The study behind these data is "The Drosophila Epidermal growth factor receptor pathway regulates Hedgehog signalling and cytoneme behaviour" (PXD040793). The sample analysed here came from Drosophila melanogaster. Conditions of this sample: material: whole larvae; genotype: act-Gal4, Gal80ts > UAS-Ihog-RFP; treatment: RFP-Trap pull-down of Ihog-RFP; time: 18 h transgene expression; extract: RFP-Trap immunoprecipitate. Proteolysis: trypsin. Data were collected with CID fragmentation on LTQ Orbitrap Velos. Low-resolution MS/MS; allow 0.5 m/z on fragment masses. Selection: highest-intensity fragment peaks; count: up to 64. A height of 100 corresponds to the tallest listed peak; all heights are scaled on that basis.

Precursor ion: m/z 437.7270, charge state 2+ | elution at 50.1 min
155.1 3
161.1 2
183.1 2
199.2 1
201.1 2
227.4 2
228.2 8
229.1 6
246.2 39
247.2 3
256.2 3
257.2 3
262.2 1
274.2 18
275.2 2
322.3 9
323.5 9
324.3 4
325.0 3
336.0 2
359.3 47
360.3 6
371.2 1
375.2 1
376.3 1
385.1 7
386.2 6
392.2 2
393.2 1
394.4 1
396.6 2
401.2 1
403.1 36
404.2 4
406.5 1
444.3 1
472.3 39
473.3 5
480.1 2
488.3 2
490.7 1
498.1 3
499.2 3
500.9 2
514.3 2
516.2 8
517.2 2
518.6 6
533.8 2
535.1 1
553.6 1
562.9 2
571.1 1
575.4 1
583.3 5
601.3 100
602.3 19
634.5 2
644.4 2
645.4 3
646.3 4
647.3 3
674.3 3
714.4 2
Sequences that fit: {"C[+57.0215]LELPSR": 0.99}
Chemical formula: C36H63N11O12S | Mass error: +1.8 ppm | Matched intensity: 73% | Cleavages seen: 4 of 6 | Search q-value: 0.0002 | Measured neutral mass: 873.439 Da
Identified fragments:
246.2 a2
256.2 b2-H2O
274.2 b2
359.3 y3
360.3 y3 isotope
385.1 b3-H2O
403.1 b3
404.2 b3 isotope
472.3 y4
473.3 y4 isotope
498.1 b4-H2O
516.2 b4
517.2 b4 isotope
583.3 y5-H2O
601.3 y5
602.3 y5 isotope
714.4 y6